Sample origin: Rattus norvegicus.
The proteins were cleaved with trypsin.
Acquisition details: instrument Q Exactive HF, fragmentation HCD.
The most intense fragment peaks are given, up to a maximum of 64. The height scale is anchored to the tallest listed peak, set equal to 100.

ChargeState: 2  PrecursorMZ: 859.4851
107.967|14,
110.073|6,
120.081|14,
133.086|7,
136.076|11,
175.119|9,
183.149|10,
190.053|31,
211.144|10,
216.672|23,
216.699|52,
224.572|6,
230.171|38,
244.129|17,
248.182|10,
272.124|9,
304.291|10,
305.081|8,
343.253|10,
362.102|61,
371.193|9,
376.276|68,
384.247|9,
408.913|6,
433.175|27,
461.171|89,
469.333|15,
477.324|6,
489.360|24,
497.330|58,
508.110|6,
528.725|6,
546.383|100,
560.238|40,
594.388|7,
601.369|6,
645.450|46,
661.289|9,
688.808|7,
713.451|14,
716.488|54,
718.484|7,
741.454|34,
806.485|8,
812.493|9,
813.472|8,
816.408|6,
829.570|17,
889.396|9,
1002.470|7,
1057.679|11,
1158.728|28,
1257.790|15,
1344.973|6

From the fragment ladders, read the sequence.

The precursor, m/z 859.4851 with charge state 2+, has neutral mass 1716.956 Da.

Take water plus a proton (19.018) as the start and read the y series from the C-terminus:
y1 376.276: +357.258 = K(+229.16)
y2 489.360: +113.084 = L/I
y3 546.383: +57.023 = G
y4 645.450: +99.067 = V
y5 716.488: +71.038 = A
y6 829.570: +113.082 = L/I
y8 1057.679: +228.109 = a gap, perhaps D + L/I, or E + V, or M + P
y9 1158.728: +101.049 = T
y10 1257.790: +99.062 = V
Final y -> MH+: 460.17 = a stretch of undetermined residues

The b ladder begins at 1.007 (a proton) and is read from the N-terminus:
b1 190.053: +189.046 = M(+15.99) with the terminal +42.01
b2 305.081: +115.028 = D
b3 362.102: +57.021 = G
b4 461.171: +99.069 = V
b5 560.238: +99.067 = V
b6 661.289: +101.051 = T
b8 889.396: +228.107 = a gap, perhaps D + L/I, or E + V, or M + P
b9 1002.470: +113.074 = L/I

Partial sequence: (+42.01)-M(+15.99)DGVVT[gap 228.107]LAVGLK(+229.16). Any L could be I.

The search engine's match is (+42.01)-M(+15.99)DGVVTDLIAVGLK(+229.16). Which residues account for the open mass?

DL accounts for the 228.107 gap (calc. 228.111).
Total: 1716.953 Da calculated, 1716.956 Da from the precursor.

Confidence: confident, 99%
Annotation: y1 = 376.276 | y2 = 489.360 | y3 = 546.383 | y4 = 645.450 | y5 = 716.488 | y6 = 829.570 | y8 = 1057.679 | y9 = 1158.728 | y10 = 1257.790 | b1 = 190.053 | b2 = 305.081 | b3 = 362.102 | b4 = 461.171 | b5 = 560.238 | b6 = 661.289 | b8 = 889.396 | b9 = 1002.470 | a4 = 433.175 | int DGV = 272.124 | int DGVV = 371.193 | intact tag = 230.171